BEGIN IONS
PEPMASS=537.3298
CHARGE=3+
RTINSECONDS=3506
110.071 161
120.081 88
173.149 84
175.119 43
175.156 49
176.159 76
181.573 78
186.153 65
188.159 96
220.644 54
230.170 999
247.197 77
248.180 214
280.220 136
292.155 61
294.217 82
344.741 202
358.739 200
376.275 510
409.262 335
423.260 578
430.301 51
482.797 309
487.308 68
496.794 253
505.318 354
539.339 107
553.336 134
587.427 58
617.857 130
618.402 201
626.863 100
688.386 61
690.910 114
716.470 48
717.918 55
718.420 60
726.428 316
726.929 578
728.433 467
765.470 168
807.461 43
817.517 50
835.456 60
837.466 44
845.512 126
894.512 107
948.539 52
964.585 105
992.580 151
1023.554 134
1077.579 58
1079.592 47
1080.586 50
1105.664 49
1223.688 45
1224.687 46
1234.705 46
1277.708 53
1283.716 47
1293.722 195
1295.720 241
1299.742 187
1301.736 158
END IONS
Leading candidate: [TMT6plex]-K[TMT6plex]EEFIEK[TMT6plex] 0.99
Modifications: a TMT 6/10/11-plex tag on the N-terminus, a TMT 6/10/11-plex tag on K1 and a TMT 6/10/11-plex tag on K7; Cleavages seen: 6 of 6; Protein: Girdin (Ccdc88a, Q5SNZ0); Residues whose order the peaks leave open: none
Fragment matches: 376.275 = y1 +K[TMT6plex], 505.318 = y2 +E, 618.402 = y3 +I, 765.470 = y4 +F, 894.512 = y5 +E, 1023.554 = y6 +E, 587.427 = b1 +[TMT6plex]-K[TMT6plex], 294.217 = b1++, 716.470 = b2 +E, 358.739 = b2++, 845.512 = b3 +E, 423.260 = b3++, 992.580 = b4 +F, 496.794 = b4++, 1105.664 = b5 +I, 553.336 = b5++, 1234.705 = b6 +E, 617.857 = b6++, 487.308 = y2-H2O, 817.517 = a3, 964.585 = a4, 120.081 = immonium F, 230.170 = tag ion

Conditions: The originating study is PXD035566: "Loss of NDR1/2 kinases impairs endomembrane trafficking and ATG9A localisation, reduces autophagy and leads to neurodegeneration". The biological source of the sample is Mus musculus. The sample: strain: C57BL/6J background; material: hippocampus; time: postnatal day 20; extract: total proteome (phospho-enrichment flow-through), high-pH reversed-phase fraction; tmt mix: 5 control and 5 Ndr1/2 double knockout hippocampi; fraction: high-pH fraction 4. Protease used: trypsin. Run on Orbitrap Eclipse, fragmented with HCD.